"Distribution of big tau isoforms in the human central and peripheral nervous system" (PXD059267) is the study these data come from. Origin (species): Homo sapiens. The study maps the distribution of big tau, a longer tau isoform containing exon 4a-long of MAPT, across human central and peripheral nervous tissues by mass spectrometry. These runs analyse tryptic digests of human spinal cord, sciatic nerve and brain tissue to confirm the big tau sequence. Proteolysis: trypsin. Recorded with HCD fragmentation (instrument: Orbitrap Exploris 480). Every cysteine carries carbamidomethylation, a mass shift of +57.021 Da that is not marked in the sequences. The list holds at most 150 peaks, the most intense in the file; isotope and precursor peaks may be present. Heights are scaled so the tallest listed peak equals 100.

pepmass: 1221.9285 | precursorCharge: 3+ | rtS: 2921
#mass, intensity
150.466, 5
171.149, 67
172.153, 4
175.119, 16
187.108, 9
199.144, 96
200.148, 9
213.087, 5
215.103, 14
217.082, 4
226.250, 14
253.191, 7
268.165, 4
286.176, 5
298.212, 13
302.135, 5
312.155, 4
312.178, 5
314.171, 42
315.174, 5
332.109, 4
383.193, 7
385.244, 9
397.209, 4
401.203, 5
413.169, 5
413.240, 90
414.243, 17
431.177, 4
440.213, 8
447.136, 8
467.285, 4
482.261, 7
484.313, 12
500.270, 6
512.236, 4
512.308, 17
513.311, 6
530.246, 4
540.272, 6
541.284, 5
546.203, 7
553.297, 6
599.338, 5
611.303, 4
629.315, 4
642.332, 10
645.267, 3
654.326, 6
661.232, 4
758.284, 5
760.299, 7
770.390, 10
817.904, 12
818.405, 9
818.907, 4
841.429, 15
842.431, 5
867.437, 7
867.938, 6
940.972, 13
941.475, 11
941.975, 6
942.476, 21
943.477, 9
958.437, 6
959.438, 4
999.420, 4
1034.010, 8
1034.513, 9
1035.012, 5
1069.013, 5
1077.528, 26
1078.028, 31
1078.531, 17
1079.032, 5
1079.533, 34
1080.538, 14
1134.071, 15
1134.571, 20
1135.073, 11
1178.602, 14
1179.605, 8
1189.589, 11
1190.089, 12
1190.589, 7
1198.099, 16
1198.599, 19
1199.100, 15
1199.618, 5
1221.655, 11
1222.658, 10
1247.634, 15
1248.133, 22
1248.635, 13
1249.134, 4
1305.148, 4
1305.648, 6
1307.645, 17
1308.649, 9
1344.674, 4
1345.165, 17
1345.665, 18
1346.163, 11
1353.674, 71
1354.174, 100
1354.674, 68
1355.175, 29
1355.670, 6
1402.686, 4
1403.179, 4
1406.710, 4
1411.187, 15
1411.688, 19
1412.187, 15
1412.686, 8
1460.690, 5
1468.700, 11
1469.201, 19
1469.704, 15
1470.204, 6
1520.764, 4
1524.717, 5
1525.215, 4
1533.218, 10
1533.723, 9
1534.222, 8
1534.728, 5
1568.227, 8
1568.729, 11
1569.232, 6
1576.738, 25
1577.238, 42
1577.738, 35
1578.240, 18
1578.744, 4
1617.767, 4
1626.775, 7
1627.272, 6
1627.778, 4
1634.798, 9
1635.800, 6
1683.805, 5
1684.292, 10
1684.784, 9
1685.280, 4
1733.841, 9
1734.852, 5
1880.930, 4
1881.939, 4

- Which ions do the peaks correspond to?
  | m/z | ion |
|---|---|
| 171.149 | a2 |
| 172.153 | a2 isotope |
| 175.119 | y1 |
| 187.108 | int VS |
| 199.144 | b2 |
| 200.148 | b2 isotope |
| 213.087 | int DP |
| 215.103 | int VD |
| 217.082 | int SE |
| 298.212 | b3 |
| 302.135 | int DVS |
| 312.155 | int PDV |
| 312.178 | y2 |
| 314.171 | int VVD |
| 315.174 | int VVD isotope |
| 332.109 | int SED |
| 385.244 | a4 |
| 401.203 | int VDVS |
| 413.240 | b4 |
| 414.243 | b4 isotope |
| 431.177 | int DVSE |
| 440.213 | int PDVQ |
| 447.136 | int SEDD |
| 484.313 | a5 |
| 512.308 | b5 |
| 513.311 | b5 isotope |
| 540.272 | y9++ |
| 541.284 | y4 |
| 553.297 | int PDVQI |
| 599.338 | b6 |
| 642.332 | y5 |
| 654.326 | y11++ |
| 770.390 | y6 |
| 817.904 | y14++ |
| 818.405 | y14++ isotope |
| 818.907 | y14++ 2nd isotope |
| 841.429 | y7 |
| 842.431 | y7 isotope |
| 867.437 | y15++ |
| 867.938 | y15++ isotope |
| 940.972 | y16++ |
| 941.475 | y16++ isotope |
| 941.975 | y16++ 2nd isotope |
| 942.476 | y8 |
| 943.477 | y8 isotope |
| 958.437 | b9 |
| 959.438 | b9 isotope |
| 1034.010 | y17++ |
| 1034.513 | y17++ isotope |
| 1035.012 | y17++ 2nd isotope |
| 1069.013 | y18-NH3++ |
| 1077.528 | y18++ |
| 1078.028 | y18++ isotope |
| 1078.531 | y18++ 2nd isotope |
| 1079.032 | y18++ 3rd isotope |
| 1079.533 | y9 |
| 1080.538 | y9 isotope |
| 1134.071 | y19++ |
| 1134.571 | y19++ isotope |
| 1135.073 | y19++ 2nd isotope |
| 1178.602 | y10 |
| 1179.605 | y10 isotope |
| 1189.589 | y20-NH3++ |
| 1190.089 | y20-NH3++ isotope |
| 1190.589 | y20-NH3++ 2nd isotope |
| 1198.099 | y20++ |
| 1198.599 | y20++ isotope |
| 1199.100 | y20++ 2nd isotope |
| 1247.634 | y21++ |
| 1248.133 | y21++ isotope |
| 1248.635 | y21++ 2nd isotope |
| 1249.134 | y21++ 3rd isotope |
| 1305.148 | y22++ |
| 1305.648 | y22++ isotope |
| 1307.645 | y11 |
| 1308.649 | y11 isotope |
| 1344.674 | y23-H2O++ |
| 1345.165 | y23-NH3++ |
| 1345.665 | y23-NH3++ isotope |
| 1346.163 | y23-NH3++ 2nd isotope |
| 1353.674 | y23++ |
| 1354.174 | y23++ isotope |
| 1354.674 | y23++ 2nd isotope |
| 1355.175 | y23++ 3rd isotope |
| 1402.686 | y24-NH3++ |
| 1403.179 | y24-NH3++ isotope |
| 1406.710 | y12 |
| 1411.187 | y24++ |
| 1411.688 | y24++ isotope |
| 1412.187 | y24++ 2nd isotope |
| 1412.686 | y24++ 3rd isotope |
| 1468.700 | y25++ |
| 1469.201 | y25++ isotope |
| 1469.704 | y25++ 2nd isotope |
| 1470.204 | y25++ 3rd isotope |
| 1520.764 | y13 |
| 1533.218 | y26++ |
| 1533.723 | y26++ isotope |
| 1534.222 | y26++ 2nd isotope |
| 1534.728 | y26++ 3rd isotope |
| 1568.227 | y27-NH3++ |
| 1568.729 | y27-NH3++ isotope |
| 1569.232 | y27-NH3++ 2nd isotope |
| 1576.738 | y27++ |
| 1577.238 | y27++ isotope |
| 1577.738 | y27++ 2nd isotope |
| 1578.240 | y27++ 3rd isotope |
| 1617.767 | y14-NH3 |
| 1634.798 | y14 |
| 1635.800 | y14 isotope |
| 1880.930 | y16 |
| 1881.939 | y16 isotope |

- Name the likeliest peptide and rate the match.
    VVVDVSEDDPDVQISWFVNNVEVHTAQTQTHR (99%)

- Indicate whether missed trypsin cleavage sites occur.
  The peptide contains none.

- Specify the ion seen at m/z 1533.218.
  The annotation at m/z 1533.218 is y26++, which stands for the last 26 residues (EDDPDVQISWFVNNVEVHTAQTQTHR), charge 2+.